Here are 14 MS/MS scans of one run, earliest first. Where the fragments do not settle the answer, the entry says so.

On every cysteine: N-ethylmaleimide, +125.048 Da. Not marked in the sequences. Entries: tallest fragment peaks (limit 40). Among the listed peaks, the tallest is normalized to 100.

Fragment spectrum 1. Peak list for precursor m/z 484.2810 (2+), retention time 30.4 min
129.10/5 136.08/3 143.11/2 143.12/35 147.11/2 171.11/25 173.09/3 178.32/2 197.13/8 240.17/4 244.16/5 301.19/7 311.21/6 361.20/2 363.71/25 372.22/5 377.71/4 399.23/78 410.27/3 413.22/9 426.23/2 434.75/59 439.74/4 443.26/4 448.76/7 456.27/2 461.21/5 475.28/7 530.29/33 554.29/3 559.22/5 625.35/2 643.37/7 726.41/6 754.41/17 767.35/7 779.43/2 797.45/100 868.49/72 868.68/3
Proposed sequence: no peptide assigned

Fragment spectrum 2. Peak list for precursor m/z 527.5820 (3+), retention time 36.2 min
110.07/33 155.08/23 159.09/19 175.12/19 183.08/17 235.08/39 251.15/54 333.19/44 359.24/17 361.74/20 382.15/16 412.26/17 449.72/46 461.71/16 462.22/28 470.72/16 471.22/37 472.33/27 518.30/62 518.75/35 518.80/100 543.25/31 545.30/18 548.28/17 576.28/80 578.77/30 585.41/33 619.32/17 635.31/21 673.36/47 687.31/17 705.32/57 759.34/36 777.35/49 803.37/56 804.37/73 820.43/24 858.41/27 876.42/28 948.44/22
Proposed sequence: (pyro)-EAELAHGSVEGGEWK, 55%
Peak assignments: 333.19 is y(2) | 576.28 is y(5) | 705.32 is y(6) | 948.44 is y(9) | 543.25 is y(10)++ | 578.77 is y(11)++ | 635.31 is y(12)++ | 183.08 is b(2) | 777.35 is b(8) | 876.42 is b(9) | 687.31 is y(6)-H2O | 759.34 is b(8)-H2O | 858.41 is b(9)-H2O | 155.08 is a(2) | 110.07 is Imm-H | 159.09 is Imm-W

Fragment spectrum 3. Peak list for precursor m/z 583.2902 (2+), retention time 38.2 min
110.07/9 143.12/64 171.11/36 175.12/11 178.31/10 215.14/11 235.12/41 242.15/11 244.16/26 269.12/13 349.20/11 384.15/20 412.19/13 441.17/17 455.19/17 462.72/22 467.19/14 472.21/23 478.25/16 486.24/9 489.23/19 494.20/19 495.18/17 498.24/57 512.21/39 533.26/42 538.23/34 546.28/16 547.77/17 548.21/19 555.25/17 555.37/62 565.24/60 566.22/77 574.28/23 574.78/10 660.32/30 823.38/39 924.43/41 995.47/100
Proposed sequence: AVATYNHYAR, 99%
Explained intensity: 46%
Peak assignments: 175.12 is y(1) | 546.28 is y(4) | 660.32 is y(5) | 823.38 is y(6) | 412.19 is y(6)++ | 924.43 is y(7) | 462.72 is y(7)++ | 995.47 is y(8) | 498.24 is y(8)++ | 547.77 is y(9)++ | 171.11 is b(2) | 242.15 is b(3) | 489.23 is y(8)-H2O++ | 143.12 is a(2) | 574.28 is precursor-H2O++ | 574.78 is precursor-NH3++ | 110.07 is Imm-H

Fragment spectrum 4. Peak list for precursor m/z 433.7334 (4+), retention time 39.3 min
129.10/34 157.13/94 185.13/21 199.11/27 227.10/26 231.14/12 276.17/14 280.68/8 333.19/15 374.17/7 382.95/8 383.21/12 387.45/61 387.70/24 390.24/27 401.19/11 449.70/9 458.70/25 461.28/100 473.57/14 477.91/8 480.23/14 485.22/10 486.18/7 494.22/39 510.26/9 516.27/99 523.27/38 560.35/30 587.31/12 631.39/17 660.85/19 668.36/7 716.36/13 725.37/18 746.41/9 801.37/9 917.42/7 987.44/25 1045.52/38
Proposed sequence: ALPEFKPSDDAVASRK isolated at M+1, 99%
Explained intensity: 77%
Peak assignments: 390.24 is y(3) | 461.28 is y(4) | 231.14 is y(4)++ | 560.35 is y(5) | 280.68 is y(5)++ | 631.39 is y(6) | 746.41 is y(7) | 1045.52 is y(10) | 523.27 is y(10)++ | 587.31 is y(11)++ | 660.85 is y(12)++ | 725.37 is y(13)++ | 516.27 is y(14)+++ | 387.45 is y(14)++++ | 185.13 is b(2) | 129.10 is y(1)-H2O | 716.36 is y(13)-H2O++ | 157.13 is a(2) | 199.11 is int. PE-CO | 227.10 is int. PE | 276.17 is int. FK | 374.17 is int. PEF | 486.18 is int. PSDDA | 387.70 is y(14)++++ M+1

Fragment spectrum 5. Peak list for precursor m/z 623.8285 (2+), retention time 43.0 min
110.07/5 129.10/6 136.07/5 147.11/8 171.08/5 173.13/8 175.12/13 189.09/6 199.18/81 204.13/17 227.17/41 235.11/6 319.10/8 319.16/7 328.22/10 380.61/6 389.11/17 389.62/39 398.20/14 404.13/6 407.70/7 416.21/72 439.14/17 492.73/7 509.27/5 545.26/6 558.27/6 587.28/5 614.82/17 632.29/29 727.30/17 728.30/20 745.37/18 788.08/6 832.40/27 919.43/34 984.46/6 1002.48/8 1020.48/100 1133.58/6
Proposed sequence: LLTSSLSEPN(deam)GK, 99%
Explained intensity: 72%
Peak assignments: 147.11 is y(1) | 204.13 is y(2) | 319.16 is y(3) | 416.21 is y(4) | 545.26 is y(5) | 632.29 is y(6) | 745.37 is y(7) | 832.40 is y(8) | 919.43 is y(9) | 1020.48 is y(10) | 227.17 is b(2) | 328.22 is b(3) | 129.10 is y(1)-H2O | 398.20 is y(4)-H2O | 407.70 is y(8)-H2O++ | 1002.48 is y(10)-H2O | 558.27 is y(11)-H2O++ | 199.18 is a(2) | 614.82 is precursor-H2O++ | 171.08 is int. TS-H2O | 189.09 is int. TS

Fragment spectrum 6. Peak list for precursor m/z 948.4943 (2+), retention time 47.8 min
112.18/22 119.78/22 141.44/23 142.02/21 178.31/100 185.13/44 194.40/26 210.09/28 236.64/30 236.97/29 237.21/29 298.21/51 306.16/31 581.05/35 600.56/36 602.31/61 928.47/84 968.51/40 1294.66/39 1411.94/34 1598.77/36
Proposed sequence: AILVAEYAHPTQPGEATK, 60%
Peak assignments: 602.31 is y(6) | 928.47 is y(9) | 1598.77 is y(15) | 185.13 is b(2) | 298.21 is b(3) | 968.51 is b(9) | 1294.66 is b(12)

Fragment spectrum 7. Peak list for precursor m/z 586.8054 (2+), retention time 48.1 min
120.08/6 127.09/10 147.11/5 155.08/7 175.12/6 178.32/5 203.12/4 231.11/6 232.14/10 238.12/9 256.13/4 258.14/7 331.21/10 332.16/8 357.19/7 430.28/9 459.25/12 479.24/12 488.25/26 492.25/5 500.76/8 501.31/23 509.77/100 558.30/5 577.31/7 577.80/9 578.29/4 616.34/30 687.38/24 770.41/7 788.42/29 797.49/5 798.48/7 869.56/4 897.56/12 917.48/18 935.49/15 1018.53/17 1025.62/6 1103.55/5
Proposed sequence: GPTFT(-h2o)ADAVVGR, 50% or GPT(-h2o)FTADAVVGR, 25%
Peak assignments for the leading candidate: 175.12 is y(1) | 232.14 is y(2) | 331.21 is y(3) | 430.28 is y(4) | 501.31 is y(5) | 616.34 is y(6) | 687.38 is y(7) | 770.41 is y(8) | 917.48 is y(9) | 459.25 is y(9)++ | 1018.53 is y(10) | 509.77 is y(10)++ | 558.30 is y(11)++ | 155.08 is b(2) | 256.13 is b(3) | 500.76 is y(10)-H2O++ | 238.12 is b(3)-H2O | 127.09 is a(2) | 577.80 is precursor-H2O++ | 578.29 is precursor-NH3++ | 203.12 is int. FT(-h2o)-CO | 231.11 is int. FT(-h2o) | 332.16 is int. TFT(-h2o) | 120.08 is Imm-F

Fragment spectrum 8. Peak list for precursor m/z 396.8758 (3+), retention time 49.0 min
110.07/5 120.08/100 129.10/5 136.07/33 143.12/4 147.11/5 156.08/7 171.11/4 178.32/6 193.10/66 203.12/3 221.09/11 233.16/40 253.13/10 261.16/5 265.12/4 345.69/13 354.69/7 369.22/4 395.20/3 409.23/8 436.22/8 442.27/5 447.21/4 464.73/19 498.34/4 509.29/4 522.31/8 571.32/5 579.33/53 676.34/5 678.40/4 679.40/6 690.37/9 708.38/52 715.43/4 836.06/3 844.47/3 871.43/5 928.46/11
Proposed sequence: FLGYEGLRPH, 99%
Explained intensity: 86%
Source protein: Uncharacterized protein (FGENESH: predicted gene_12.47, A0A0K3CS67)
Residues: 115-124
Peak assignments: 156.08 is y(1) | 253.13 is y(2) | 409.23 is y(3) | 522.31 is y(4) | 579.33 is y(5) | 708.38 is y(6) | 354.69 is y(6)++ | 871.43 is y(7) | 436.22 is y(7)++ | 928.46 is y(8) | 464.73 is y(8)++ | 261.16 is b(2) | 690.37 is y(6)-H2O | 345.69 is y(6)-H2O++ | 233.16 is a(2) | 143.12 is int. LG-CO | 171.11 is int. LG | 193.10 is int. GY-CO | 221.09 is int. GY | 110.07 is Imm-H | 120.08 is Imm-F | 136.07 is Imm-Y

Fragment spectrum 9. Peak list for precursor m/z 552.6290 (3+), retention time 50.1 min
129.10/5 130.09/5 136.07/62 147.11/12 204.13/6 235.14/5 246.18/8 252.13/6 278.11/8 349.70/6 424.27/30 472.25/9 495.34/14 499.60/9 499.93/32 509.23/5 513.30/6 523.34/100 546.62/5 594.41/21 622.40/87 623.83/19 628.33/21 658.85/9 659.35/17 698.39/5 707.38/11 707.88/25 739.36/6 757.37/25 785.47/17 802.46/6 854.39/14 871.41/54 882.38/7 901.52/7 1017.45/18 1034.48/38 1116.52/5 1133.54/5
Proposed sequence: RGPLVVYNEDN(-nh3)GIVK, 70%
Peak assignments: 147.11 is y(1) | 246.18 is y(2) | 513.30 is y(5) | 628.33 is y(6) | 757.37 is y(7) | 871.41 is y(8) | 1034.48 is y(9) | 1133.54 is y(10) | 424.27 is b(4) | 523.34 is b(5) | 622.40 is b(6) | 785.47 is b(7) | 129.10 is y(1)-H2O | 130.09 is y(1)-NH3 | 739.36 is y(7)-H2O | 854.39 is y(8)-NH3 | 1017.45 is y(9)-NH3 | 509.23 is y(9)-NH3++ | 1116.52 is y(10)-NH3 | 495.34 is a(5) | 594.41 is a(6) | 278.11 is int. YN | 136.07 is Imm-Y

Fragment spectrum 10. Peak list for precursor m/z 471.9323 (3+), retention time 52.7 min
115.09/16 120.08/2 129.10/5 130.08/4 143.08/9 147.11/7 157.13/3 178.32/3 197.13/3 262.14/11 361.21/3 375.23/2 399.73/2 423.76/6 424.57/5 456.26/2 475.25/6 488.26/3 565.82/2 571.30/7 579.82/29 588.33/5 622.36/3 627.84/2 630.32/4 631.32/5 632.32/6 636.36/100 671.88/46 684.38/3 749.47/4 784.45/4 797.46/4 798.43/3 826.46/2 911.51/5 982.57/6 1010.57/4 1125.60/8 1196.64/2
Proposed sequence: AALW(diox)RPVINVDK, 90%
Explained intensity: 77%
Peak assignments: 147.11 is y(1) | 262.14 is y(2) | 361.21 is y(3) | 475.25 is y(4) | 588.33 is y(5) | 784.45 is y(7) | 579.82 is y(9)++ | 636.36 is y(10)++ | 424.57 is y(10)+++ | 671.88 is y(11)++ | 143.08 is b(2) | 826.46 is b(7) | 129.10 is y(1)-H2O | 130.08 is y(1)-NH3 | 571.30 is y(5)-NH3 | 627.84 is y(10)-NH3++ | 115.09 is a(2) | 197.13 is int. PV | 488.26 is int. LW(diox)R

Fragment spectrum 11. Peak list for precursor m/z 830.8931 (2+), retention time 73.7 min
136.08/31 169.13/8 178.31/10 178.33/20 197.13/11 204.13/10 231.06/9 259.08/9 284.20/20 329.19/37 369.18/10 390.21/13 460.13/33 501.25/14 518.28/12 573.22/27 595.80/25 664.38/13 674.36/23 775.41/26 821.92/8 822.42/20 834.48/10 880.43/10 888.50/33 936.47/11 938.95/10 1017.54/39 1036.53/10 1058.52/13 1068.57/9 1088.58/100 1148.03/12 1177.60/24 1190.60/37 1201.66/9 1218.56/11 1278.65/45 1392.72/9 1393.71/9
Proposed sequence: N(deam)DDNIAELTGVQWGK, 95%
Explained intensity: 44%
Peak assignments: 204.13 is y(2) | 390.21 is y(3) | 518.28 is y(4) | 674.36 is y(6) | 775.41 is y(7) | 888.50 is y(8) | 1017.54 is y(9) | 1088.58 is y(10) | 1201.66 is y(11) | 231.06 is b(2) | 460.13 is b(4) | 573.22 is b(5) | 501.25 is y(4)-NH3

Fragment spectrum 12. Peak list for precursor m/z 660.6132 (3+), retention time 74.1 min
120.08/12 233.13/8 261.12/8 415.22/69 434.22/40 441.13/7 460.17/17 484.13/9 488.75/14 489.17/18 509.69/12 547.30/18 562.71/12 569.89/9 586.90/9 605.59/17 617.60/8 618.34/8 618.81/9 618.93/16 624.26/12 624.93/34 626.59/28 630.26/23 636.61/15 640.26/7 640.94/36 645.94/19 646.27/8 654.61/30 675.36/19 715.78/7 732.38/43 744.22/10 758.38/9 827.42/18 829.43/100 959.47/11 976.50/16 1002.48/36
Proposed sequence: EGLNYNPYFPGGAIGMAR with an iron(III) ion in place of three protons (+52.911 Da) (unlocalised), 40%
Peak assignments: 434.22 is y(4) | 547.30 is y(5) | 618.34 is y(6) | 675.36 is y(7) | 732.38 is y(8) | 829.43 is y(9) | 415.22 is y(9)++ | 976.50 is y(10) | 488.75 is y(10)++ | 618.81 is y(12)++ | 744.22 is b(6) | 959.47 is y(10)-NH3 | 654.61 is precursor-H2O+++ | 233.13 is int. PY-CO | 261.12 is int. PY | 120.08 is Imm-F

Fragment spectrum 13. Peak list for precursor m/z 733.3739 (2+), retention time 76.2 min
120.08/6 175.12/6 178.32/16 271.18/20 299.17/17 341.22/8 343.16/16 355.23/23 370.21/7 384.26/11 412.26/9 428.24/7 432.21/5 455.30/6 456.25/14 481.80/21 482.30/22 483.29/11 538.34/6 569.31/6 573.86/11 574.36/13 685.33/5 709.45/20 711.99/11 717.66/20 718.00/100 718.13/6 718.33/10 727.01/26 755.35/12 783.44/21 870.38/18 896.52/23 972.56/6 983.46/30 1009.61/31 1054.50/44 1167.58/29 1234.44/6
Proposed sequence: AGGLLALDWHGPSTA, 90%
Explained intensity: 35%
Peak assignments: 432.21 is y(5) | 755.35 is y(7) | 870.38 is y(8) | 983.46 is y(9) | 1054.50 is y(10) | 1167.58 is y(11) | 299.17 is b(4) | 412.26 is b(5) | 483.29 is b(6) | 271.18 is a(4) | 384.26 is a(5) | 455.30 is a(6) | 341.22 is int. GGLL | 343.16 is int. GPST

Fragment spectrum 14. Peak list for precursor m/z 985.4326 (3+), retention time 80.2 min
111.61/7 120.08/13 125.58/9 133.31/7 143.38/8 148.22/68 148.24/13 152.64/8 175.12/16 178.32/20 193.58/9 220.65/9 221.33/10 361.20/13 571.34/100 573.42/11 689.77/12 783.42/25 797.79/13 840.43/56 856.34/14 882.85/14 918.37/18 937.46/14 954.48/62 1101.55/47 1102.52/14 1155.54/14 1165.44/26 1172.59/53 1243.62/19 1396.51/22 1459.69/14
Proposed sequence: VMYHSCN(deam)GFSSGVDTAAFNGPDPLWR, 80%
Peak assignments: 175.12 is y(1) | 361.20 is y(2) | 571.34 is y(4) | 783.42 is y(6) | 840.43 is y(7) | 954.48 is y(8) | 1101.55 is y(9) | 1172.59 is y(10) | 1243.62 is y(11) | 1459.69 is y(13) | 1165.44 is b(9) | 1396.51 is b(12) | 856.34 is b(15)++ | 937.46 is y(8)-NH3 | 1155.54 is y(10)-NH3 | 689.77 is b(12)-H2O++ | 882.85 is b(16)-H2O++ | 918.37 is b(17)-H2O++ | 120.08 is Imm-F

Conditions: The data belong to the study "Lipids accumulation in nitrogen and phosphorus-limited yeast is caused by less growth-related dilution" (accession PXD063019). The study's record names Yarrowia lipolytica and Rhodotorula toruloides. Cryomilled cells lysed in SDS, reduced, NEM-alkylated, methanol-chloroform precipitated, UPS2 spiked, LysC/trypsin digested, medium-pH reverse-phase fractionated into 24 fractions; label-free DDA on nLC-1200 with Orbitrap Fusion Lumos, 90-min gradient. Conditions of this sample: strain: IFO0880; material: cells; method: label-free data-dependent acquisition, Orbitrap Fusion Lumos. Proteolysis was carried out with trypsin. The peptide ions were fragmented by HCD.